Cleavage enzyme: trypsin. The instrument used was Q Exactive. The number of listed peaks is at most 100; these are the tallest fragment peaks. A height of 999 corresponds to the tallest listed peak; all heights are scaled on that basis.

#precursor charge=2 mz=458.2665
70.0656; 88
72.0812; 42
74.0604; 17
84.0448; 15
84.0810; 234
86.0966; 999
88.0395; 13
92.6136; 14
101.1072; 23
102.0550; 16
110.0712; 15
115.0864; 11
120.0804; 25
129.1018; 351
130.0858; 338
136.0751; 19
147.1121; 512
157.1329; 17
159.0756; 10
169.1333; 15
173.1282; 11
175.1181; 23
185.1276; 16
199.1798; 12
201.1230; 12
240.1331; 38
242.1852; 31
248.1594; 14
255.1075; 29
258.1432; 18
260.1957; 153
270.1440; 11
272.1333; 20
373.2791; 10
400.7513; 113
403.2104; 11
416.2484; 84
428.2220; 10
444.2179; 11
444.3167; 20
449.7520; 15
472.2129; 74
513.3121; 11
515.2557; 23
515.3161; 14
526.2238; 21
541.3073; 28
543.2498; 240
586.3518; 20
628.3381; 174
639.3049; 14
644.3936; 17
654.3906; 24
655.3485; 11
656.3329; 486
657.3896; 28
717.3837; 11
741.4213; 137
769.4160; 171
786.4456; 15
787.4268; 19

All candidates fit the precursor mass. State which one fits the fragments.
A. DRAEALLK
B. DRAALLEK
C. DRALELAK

Selected: A, DRAEALLK. b and y ions that find a matching peak: 11 for A, 5 for B and 5 for C.

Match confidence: 99%
Assignments: 147.1121 y1 | 260.1957 y2 | 373.2791 y3 | 444.3167 y4 | 644.3936 y6 | 400.7513 y7 2+ | 272.1333 b2 | 472.2129 b4 | 543.2498 b5 | 656.3329 b6 | 769.4160 b7 | 129.1018 y1-H2O | 130.0858 y1-NH3 | 242.1852 y2-H2O | 255.1075 b2-NH3 | 526.2238 b5-NH3 | 639.3049 b6-NH3 | 88.0395 a1 | 444.2179 a4 | 515.2557 a5 | 628.3381 a6 | 741.4213 a7 | 449.7520 precursor-NH3 2+ | 157.1329 int(AL-CO) | 185.1276 int(AL) | 428.2220 int(RAEA) | 84.0448 imm E-H2O | 84.0810 imm K-NH3 | 86.0966 imm L/I | 101.1072 imm K | 102.0550 imm E